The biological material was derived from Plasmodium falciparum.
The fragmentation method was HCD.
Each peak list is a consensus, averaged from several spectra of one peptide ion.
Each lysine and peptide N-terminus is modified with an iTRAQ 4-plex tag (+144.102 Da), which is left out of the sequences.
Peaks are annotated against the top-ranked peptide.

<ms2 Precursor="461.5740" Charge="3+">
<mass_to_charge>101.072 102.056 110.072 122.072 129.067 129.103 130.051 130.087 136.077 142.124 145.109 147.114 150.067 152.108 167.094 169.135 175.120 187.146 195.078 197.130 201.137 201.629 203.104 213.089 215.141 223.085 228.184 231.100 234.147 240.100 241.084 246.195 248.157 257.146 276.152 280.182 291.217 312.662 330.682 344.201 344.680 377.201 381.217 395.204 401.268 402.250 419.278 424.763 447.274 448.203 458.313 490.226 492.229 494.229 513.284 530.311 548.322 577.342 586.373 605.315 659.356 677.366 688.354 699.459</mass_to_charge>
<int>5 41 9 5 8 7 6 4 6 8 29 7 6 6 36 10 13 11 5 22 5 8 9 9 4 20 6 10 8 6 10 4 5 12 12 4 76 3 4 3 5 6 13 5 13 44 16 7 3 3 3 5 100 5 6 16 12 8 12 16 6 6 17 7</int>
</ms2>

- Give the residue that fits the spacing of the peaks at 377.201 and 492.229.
  A difference of 115.028 is observed; it matches aspartate (D), residue mass 115.027.

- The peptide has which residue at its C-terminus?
  K = lysine.

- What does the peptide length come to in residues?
  9 amino acid residues.

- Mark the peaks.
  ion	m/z
y1	291.217
y2	419.278
y3	548.322
y4	677.366
b1	276.152
b2	377.201
b3	492.229
b4	605.315
y2-18	401.268
y2-17	402.250
y2-17^2+	201.629
y3-18	530.311
y4-18	659.356
b5-18	688.354
a1	248.157
internal LT-28	187.146
internal LT-18	197.130
internal TE-28	203.104
internal TE-18	213.089
internal LT	215.141
internal TE	231.100
immonium Q	101.072
immonium E	102.056
whole tag	145.109

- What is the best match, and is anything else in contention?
  MTDLTEEQK, almost certain

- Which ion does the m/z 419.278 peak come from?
  Ion y2 is the peak at m/z 419.278: the last 2 residues (QK), charge 1+.

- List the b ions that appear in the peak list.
  b1, b2, b3 and b4.